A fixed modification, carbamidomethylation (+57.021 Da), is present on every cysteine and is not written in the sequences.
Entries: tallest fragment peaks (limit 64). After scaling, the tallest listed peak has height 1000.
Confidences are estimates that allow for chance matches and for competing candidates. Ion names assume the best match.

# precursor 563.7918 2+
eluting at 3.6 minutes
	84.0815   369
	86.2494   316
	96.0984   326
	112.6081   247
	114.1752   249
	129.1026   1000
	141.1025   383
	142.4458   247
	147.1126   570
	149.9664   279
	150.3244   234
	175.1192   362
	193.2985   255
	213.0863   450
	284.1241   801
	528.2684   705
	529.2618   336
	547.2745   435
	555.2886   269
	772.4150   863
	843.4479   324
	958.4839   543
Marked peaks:
ion	m/z
y1 +K	147.1126
y5	547.2745
y7 +PK	772.4150
y8 +A	843.4479
y9 +D	958.4839
y10²⁺ +P	528.2684
b3 +APD	284.1241
y1-H2O	129.1026
y5-H2O	529.2618
a2	141.1025
int(PD)	213.0863
immonium K-NH3	84.0815
Peptide call: APDAPKPSSEK 0.99
Molecular formula: C48H79N13O18 | Calculated monoisotopic mass: 1125.5666 Da | Precursor error: +2.2 ppm | Cleavages seen: 6 of 10 | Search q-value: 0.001 | Source protein: dihydrolipoyllysine-residue succinyltransferase (ASPBRDRAFT_114959, A0A1L9V3A7) | Protein positions: 190-200

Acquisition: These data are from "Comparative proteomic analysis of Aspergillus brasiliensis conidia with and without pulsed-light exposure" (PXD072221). The analysed material came from Aspergillus brasiliensis CBS 101740. Proteins briefly migrated in SDS-PAGE, excised as a single band, cysteines alkylated, trypsin digested; label-free LC-MS/MS on a Q Exactive HF. Sample conditions: strain: CBS 101740; material: conidia; treatment: pulsed light; dose: 1.24 J/cm2. Proteins were cut into peptides with trypsin. Instrument for these spectra: Q Exactive HF.